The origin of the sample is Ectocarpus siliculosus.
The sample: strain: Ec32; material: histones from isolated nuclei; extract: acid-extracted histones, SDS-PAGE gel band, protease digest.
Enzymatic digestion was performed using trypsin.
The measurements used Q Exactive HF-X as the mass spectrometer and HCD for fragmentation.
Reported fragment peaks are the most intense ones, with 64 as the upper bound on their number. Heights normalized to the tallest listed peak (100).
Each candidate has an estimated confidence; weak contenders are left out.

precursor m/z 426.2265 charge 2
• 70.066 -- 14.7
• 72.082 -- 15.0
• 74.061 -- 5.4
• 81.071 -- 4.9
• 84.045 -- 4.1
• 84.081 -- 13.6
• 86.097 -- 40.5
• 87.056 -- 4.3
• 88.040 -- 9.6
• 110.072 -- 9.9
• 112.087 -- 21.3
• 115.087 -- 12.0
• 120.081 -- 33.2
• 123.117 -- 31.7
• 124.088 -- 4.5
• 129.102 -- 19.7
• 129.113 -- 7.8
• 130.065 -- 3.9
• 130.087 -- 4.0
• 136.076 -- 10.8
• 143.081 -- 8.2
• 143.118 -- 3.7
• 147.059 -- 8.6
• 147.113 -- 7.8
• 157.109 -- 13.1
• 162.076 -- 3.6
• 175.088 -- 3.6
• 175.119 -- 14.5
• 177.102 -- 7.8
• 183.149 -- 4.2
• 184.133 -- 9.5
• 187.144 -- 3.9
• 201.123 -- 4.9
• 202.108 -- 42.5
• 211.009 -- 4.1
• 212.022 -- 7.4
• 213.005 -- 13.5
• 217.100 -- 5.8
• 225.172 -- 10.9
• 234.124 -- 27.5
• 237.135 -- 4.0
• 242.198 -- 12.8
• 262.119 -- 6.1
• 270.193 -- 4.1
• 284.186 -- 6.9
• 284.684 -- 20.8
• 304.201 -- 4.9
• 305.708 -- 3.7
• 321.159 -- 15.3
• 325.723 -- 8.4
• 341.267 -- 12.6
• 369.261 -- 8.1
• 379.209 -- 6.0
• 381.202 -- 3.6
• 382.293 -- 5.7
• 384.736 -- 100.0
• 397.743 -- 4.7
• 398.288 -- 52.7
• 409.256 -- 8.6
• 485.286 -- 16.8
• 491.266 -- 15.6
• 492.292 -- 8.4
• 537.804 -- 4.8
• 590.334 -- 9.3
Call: NFVGLC[+71.0371]K, possible
Peak labels:
• 70.066 -- 14.7 n/a
• 72.082 -- 15.0 imm. V
• 74.061 -- 5.4 n/a
• 81.071 -- 4.9 n/a
• 84.045 -- 4.1 n/a
• 84.081 -- 13.6 imm. K-NH3
• 86.097 -- 40.5 imm. L/I
• 87.056 -- 4.3 a1
• 88.040 -- 9.6 n/a
• 110.072 -- 9.9 n/a
• 112.087 -- 21.3 n/a
• 115.087 -- 12.0 n/a
• 120.081 -- 33.2 imm. F
• 123.117 -- 31.7 n/a
• 124.088 -- 4.5 n/a
• 129.102 -- 19.7 y1-H2O
• 129.113 -- 7.8 n/a
• 130.065 -- 3.9 n/a
• 130.087 -- 4.0 y1-NH3
• 136.076 -- 10.8 n/a
• 143.081 -- 8.2 n/a
• 143.118 -- 3.7 n/a
• 147.059 -- 8.6 n/a
• 147.113 -- 7.8 y1
• 157.109 -- 13.1 n/a
• 162.076 -- 3.6 n/a
• 175.088 -- 3.6 n/a
• 175.119 -- 14.5 n/a
• 177.102 -- 7.8 n/a
• 183.149 -- 4.2 n/a
• 184.133 -- 9.5 n/a
• 187.144 -- 3.9 n/a
• 201.123 -- 4.9 n/a
• 202.108 -- 42.5 n/a
• 211.009 -- 4.1 n/a
• 212.022 -- 7.4 n/a
• 213.005 -- 13.5 n/a
• 217.100 -- 5.8 n/a
• 225.172 -- 10.9 n/a
• 234.124 -- 27.5 a2
• 237.135 -- 4.0 n/a
• 242.198 -- 12.8 n/a
• 262.119 -- 6.1 b2
• 270.193 -- 4.1 n/a
• 284.186 -- 6.9 n/a
• 284.684 -- 20.8 n/a
• 304.201 -- 4.9 n/a
• 305.708 -- 3.7 n/a
• 321.159 -- 15.3 y2
• 325.723 -- 8.4 n/a
• 341.267 -- 12.6 n/a
• 369.261 -- 8.1 n/a
• 379.209 -- 6.0 n/a
• 381.202 -- 3.6 n/a
• 382.293 -- 5.7 n/a
• 384.736 -- 100.0 n/a
• 397.743 -- 4.7 n/a
• 398.288 -- 52.7 n/a
• 409.256 -- 8.6 n/a
• 485.286 -- 16.8 n/a
• 491.266 -- 15.6 y4
• 492.292 -- 8.4 n/a
• 537.804 -- 4.8 n/a
• 590.334 -- 9.3 y5